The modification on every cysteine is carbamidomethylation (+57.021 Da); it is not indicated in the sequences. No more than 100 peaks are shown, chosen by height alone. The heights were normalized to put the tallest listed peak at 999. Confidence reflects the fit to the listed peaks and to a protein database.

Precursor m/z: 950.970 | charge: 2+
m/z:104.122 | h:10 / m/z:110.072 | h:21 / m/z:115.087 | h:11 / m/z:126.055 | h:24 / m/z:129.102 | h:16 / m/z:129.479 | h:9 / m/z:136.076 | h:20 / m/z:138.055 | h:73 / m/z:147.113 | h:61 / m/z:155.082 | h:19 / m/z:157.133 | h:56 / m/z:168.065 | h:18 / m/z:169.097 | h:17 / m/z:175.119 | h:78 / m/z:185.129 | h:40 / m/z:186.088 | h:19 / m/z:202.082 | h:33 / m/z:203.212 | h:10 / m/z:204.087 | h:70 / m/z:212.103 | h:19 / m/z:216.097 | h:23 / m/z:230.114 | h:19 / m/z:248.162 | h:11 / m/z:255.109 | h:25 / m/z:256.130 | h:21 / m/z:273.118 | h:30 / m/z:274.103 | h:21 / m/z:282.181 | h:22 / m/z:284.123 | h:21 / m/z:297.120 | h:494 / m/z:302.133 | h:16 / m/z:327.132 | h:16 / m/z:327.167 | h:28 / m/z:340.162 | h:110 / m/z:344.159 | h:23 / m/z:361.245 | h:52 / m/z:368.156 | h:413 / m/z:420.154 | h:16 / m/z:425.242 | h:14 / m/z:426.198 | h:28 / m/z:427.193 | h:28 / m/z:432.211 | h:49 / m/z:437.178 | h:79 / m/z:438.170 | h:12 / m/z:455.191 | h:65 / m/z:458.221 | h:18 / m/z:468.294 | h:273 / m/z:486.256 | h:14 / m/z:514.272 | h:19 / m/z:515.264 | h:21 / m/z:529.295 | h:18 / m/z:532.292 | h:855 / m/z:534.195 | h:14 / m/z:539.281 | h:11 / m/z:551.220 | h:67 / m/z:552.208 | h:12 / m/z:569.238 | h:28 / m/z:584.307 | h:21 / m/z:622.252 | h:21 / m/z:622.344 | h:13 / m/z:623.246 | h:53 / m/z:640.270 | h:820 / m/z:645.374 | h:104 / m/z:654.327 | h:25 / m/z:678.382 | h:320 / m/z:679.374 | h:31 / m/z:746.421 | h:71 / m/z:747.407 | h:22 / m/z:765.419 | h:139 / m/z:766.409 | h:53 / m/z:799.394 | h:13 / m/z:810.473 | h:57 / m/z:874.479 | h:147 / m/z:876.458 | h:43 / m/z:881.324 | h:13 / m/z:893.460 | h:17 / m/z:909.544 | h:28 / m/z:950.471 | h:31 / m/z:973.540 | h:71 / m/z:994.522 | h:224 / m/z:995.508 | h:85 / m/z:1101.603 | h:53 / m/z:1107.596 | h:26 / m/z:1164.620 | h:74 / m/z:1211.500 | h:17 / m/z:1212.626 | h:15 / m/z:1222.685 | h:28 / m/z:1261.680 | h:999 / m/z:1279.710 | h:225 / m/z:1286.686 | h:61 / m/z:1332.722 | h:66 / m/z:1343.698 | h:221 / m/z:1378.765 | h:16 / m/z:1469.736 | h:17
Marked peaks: y(1) = 147.113; y(3) = 361.245; y(6) = 678.382; y(7) = 765.419; y(9) = 994.522; y(10) = 1107.596; y(11) = 1164.620; y(12) = 1261.680; y(13) = 1332.722; b(3) = 297.120; b(4) = 368.156; b(5) = 455.191; b(6) = 569.238; b(7) = 640.270; y(1)-H2O = 129.102; y(7)-H2O = 747.407; y(8)-NH3 = 876.458; y(12)-H2O^2 = 622.344; b(5)-H2O = 437.178; b(6)-H2O = 551.220; b(6)-NH3 = 552.208; b(7)-H2O = 622.252; b(7)-NH3 = 623.246; a(2) = 155.082; a(4) = 340.162; a(5) = 427.193; int(AP) = 169.097; int(AN) = 186.088; int(SN) = 202.082; int(TQ-H2O) = 212.103; int(QS) = 216.097; int(TQ) = 230.114; int(NAS-H2O) = 255.109; int(NAS) = 273.118; int(ANAS) = 344.159; int(PGITQS) = 584.307; immonium Y = 136.076
Proposed sequence: (pyro)-QANASNAPGITQSPGYTLK, very high, 99%
Molecular formula: C82H129N23O29 | Calculated monoisotopic mass: 1899.9327 Da | Matched intensity: 58% | Cleavages seen: 12 of 18 | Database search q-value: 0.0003 | From protein: 6-phosphogluconate dehydrogenase, decarboxylating (GND, P31072) | Residues: 300-318 | Order taken from the database: Q1-N3, T11-Q12, P14-Y16, T17-L18

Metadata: Source organism: Trypanosoma brucei. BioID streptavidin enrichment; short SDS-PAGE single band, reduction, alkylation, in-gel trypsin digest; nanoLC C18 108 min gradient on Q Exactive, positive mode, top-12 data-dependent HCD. Recorded for this sample: material: cells; time: bloodstream form. Digestion protease: trypsin. MS used: Q Exactive. Peaks come from MaxQuant's processed lists, in which most multiply charged fragments are given as 1+.